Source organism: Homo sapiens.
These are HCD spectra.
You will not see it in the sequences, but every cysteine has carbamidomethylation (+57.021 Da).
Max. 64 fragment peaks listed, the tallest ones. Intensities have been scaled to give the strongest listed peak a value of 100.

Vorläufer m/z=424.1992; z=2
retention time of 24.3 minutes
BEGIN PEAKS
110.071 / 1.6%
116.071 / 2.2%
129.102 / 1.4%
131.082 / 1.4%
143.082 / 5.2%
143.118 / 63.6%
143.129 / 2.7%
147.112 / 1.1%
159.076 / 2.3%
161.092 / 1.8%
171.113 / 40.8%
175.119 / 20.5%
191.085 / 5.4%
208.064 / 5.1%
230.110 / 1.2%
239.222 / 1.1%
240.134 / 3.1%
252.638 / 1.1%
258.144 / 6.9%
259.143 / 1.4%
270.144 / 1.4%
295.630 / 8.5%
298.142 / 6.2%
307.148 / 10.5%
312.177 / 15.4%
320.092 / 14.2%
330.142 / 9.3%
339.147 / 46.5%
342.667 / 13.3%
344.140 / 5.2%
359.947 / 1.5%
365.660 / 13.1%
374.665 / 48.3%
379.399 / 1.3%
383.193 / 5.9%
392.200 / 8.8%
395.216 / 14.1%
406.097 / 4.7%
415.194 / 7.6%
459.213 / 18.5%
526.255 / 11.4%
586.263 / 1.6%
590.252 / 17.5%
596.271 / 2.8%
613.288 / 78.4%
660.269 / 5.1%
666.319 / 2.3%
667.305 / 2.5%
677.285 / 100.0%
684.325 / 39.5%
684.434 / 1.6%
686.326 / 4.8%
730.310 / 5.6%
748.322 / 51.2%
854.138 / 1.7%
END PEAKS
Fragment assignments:
y1 175.119
y2 312.177
y3 459.213
y4 590.252
y4²⁺ 295.630
y5 677.285
y5²⁺ 339.147
y6 748.322
y6²⁺ 374.665
b2 171.113
b3 258.144
y3-CH4SO 395.216
y4-CH4SO 526.255
y5-CH4SO 613.288
y5-CH4SO²⁺ 307.148
y5-H2O²⁺ 330.142
y6-CH4SO 684.325
y6-H2O 730.310
y6-CH4SO²⁺ 342.667
y6-H2O²⁺ 365.660
b3-H2O 240.134
a2 143.118
prec-CH4SO²⁺ 392.200
prec-H2O²⁺ 415.194
AS-CO internal 131.082
AS internal 159.076
H immonium 110.071
Candidate: VASMM[+15.9949]HR [high]
Formula: C33H58N12O10S2 | Calculated monoisotopic mass: 846.3840 Da | Precursor mass error: -0.2 ppm | Explained intensity: 88% | Observed mass: 846.384 Da | Residues the ladder does not order: none